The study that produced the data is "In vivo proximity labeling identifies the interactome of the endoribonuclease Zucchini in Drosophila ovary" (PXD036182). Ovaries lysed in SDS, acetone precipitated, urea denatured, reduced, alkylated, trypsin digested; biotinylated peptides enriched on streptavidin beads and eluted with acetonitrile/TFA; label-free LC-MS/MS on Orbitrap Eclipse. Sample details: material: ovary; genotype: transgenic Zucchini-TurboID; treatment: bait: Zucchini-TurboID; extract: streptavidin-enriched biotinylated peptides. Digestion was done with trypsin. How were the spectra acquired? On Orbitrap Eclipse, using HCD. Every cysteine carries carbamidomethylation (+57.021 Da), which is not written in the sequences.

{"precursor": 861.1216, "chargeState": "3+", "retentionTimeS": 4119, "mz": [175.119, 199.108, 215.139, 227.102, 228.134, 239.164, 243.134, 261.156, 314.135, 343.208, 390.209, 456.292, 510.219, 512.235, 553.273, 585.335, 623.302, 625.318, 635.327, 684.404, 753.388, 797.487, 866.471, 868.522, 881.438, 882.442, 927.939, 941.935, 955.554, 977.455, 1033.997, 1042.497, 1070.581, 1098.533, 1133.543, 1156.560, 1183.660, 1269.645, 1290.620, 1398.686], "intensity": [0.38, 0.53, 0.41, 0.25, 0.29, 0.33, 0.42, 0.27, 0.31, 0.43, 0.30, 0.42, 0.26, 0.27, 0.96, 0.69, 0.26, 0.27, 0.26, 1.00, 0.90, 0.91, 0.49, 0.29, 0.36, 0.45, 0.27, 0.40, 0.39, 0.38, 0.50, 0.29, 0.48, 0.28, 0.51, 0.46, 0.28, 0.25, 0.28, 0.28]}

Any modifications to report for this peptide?
Yes (cyclisation to pyroglutamate on the N-terminus).

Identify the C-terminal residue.
Arginine, written R.

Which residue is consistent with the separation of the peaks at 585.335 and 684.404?
The distance between the peaks is 99.069, which fits the residue mass of valine (V), 99.068.

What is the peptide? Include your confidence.
[Gln->pyro-Glu]-QSVETLKSWNIELDSALVEIPAR (very strong)

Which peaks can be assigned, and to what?
175.119 = y1; 215.139 = int TL; 228.134 = int NI; 243.134 = int IE; 343.208 = y3; 456.292 = y4; 510.219 = b5-18; 585.335 = y5; 623.302 = b6-18; 635.327 = b11^2; 684.404 = y6; 797.487 = y7; 868.522 = y8; 955.554 = y9; 1070.581 = y10; 1156.560 = b10; 1183.660 = y11; 1269.645 = b11; 1398.686 = b12

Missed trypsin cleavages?
1, on the C-terminal side of K7.

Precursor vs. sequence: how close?
Calculation gives m/z 861.1218, hence an error of -0.2 ppm.